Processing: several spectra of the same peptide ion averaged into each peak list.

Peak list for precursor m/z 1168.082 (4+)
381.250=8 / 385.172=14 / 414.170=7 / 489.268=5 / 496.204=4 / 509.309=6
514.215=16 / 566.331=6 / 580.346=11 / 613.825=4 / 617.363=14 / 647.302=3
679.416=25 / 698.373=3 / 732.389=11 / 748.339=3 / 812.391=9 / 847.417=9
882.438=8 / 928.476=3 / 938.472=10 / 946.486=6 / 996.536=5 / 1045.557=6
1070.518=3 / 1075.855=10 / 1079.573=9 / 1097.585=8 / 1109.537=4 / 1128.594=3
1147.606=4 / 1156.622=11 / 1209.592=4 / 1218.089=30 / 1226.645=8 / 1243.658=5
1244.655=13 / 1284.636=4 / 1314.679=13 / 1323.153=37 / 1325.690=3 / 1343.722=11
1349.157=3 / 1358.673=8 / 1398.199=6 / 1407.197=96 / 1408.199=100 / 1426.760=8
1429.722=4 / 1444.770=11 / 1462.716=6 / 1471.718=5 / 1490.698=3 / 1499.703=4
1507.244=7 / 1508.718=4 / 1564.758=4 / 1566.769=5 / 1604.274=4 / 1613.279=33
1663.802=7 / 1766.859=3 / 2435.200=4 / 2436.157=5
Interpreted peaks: 489.268 is y_4; 617.363 is y_5; 732.389 is y_6; 847.417 is y_7; 946.486 is y_8; 1156.622 is y_10; 1243.658 is y_11; 1429.722 is y_13; 1566.769 is y_14; 1766.859 is y_16; 1218.089 is y_22++; 812.391 is y_22+++; 1323.153 is y_24++; 882.438 is y_24+++; 1358.673 is y_25++; 1407.197 is y_26++; 938.472 is y_26+++; 1471.718 is y_27++; 1507.244 is y_28++; 1564.758 is y_29++; 1613.279 is y_30++; 1075.855 is y_30+++; 1663.802 is y_31++; 1109.537 is y_31+++; 509.309 is b_5; 580.346 is b_6; 679.416 is b_7; 996.536 is b_10; 1097.585 is b_11; 1244.655 is b_12; 1343.722 is b_13; 1444.770 is b_14; 928.476 is y_8-H2O; 1398.199 is y_26-H2O++; 1462.716 is y_27-H2O++; 1604.274 is y_30-H2O++; 1079.573 is b_11-H2O; 1226.645 is b_12-H2O; 1426.760 is b_14-H2O; 381.250 is int. PLAV; 385.172 is int. TPDA
Possible peptides:
* IGQPLAVSTETFVTPDAEPAPLPAEEIEAEHDASPLVDDKKDQV (near certain)
Monoisotopic mass: 4668.2970 Da | Cleavages seen: 25 of 43 | Protein match: Phosphatidylserine decarboxylase proenzyme (psd, P0A8K1) | Residues: 279-322 | Taxon: Escherichia coli | Residues whose order the peaks leave open: I1-L5, S8-E10, P21-L22, P23-E28, A29-E30, D32-A33, P35-L36, K41-V44

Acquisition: Source species: Escherichia coli. Fragmentation = HCD.